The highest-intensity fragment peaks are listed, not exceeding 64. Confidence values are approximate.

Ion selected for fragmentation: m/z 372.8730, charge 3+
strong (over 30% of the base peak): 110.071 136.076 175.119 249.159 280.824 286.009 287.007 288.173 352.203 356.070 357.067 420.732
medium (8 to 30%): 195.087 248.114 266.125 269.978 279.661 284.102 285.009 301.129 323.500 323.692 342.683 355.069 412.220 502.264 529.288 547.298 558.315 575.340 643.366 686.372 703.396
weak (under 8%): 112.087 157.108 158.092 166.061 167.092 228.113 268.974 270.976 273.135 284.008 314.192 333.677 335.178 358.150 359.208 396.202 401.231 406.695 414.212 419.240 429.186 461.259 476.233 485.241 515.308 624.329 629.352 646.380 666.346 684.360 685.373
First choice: LYHGAPFRR
Reliability: high
Mass error: -1.5 ppm
Explained intensity: 70%
Cleavages seen: 6 of 8
Protein: Guanidino acid hydrolase, mitochondrial (AGMAT, Q9BSE5)
Species: Homo sapiens
Stretches of unproven order: P6-R8
Explained peaks: 280.824 is y7+++; 352.203 is y6++; 136.076 is imm(Y); 420.732 is y7++; 110.071 is imm(H); 175.119 is y1; 249.159 is a2; 288.173 is y4++; 502.264 is y8++; 195.087 is internal HG; 279.661 is y4-NH3++; 301.129 is internal YH; 686.372 is y6-NH3; 412.220 is y7-NH3++; 558.315 is y4-NH3; 575.340 is y4; 323.692 is y5++; 266.125 is internal HGA; 703.396 is y6; 157.108 is y1-H2O; 112.087 is imm(R-NH3); 273.135 is internal YH-CO; 461.259 is y3-NH3; 396.202 is b3-H2O; 401.231 is internal PFR; 335.178 is y8+++; 414.212 is b3; 358.150 is internal YHG; 167.092 is internal HG-CO; 314.192 is y2-NH3; 629.352 is y5-NH3; 646.380 is y5; 429.186 is internal YHGA; 158.092 is y1-NH3

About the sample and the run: In terms of species, the sample is from Homo sapiens. Enzymatic digestion was performed using trypsin. Precursor fragmentation: HCD.